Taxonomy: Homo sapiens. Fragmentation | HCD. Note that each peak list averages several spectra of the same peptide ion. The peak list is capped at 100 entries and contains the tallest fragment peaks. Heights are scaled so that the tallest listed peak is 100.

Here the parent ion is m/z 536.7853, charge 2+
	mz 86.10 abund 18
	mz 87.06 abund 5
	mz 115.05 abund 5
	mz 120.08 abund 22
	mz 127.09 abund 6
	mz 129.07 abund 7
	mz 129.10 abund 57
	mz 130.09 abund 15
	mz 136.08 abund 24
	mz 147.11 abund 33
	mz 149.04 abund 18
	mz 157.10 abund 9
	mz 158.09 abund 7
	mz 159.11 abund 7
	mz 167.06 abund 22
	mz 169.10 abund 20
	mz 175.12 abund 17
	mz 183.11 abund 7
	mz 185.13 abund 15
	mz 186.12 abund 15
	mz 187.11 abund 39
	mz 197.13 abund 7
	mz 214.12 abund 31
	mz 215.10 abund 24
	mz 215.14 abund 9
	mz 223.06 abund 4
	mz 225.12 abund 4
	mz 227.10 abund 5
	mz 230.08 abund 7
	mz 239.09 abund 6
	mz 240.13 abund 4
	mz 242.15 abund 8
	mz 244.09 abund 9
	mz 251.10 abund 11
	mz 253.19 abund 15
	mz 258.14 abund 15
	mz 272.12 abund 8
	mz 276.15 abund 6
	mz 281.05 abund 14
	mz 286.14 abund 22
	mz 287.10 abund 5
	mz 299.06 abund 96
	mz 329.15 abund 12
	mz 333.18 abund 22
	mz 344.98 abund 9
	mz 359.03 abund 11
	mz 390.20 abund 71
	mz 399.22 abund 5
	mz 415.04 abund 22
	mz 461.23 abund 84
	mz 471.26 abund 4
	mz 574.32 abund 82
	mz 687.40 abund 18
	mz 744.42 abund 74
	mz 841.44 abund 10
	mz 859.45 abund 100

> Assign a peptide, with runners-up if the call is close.
#1 GGVDGLLAGGEK - 0.99

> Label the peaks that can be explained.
{"y9": 859.45, "y5": 461.23, "y6": 574.32, "y8": 744.42, "y4": 390.20, "y1-H2O": 129.10, "int VD-CO": 187.11, "y1": 147.11, "b3": 214.12, "int VD": 215.10, "y3": 333.18, "int DGL": 286.14, "imm. L/I": 86.10, "y7": 687.40, "y2-H2O": 258.14, "a3": 186.12, "int LA": 185.13, "y1-NH3": 130.09, "b4": 329.15, "y9-H2O": 841.44, "int GV": 157.10, "int GGE": 244.09, "int LAG": 242.15, "int GVD": 272.12, "int AG": 129.07, "y2": 276.15, "b2": 115.05, "int DGLL": 399.22, "a2": 87.06}

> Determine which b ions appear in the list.
b2, b3 and b4.

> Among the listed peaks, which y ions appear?
y1, y2, y3, y4, y5, y6, y7, y8 and y9.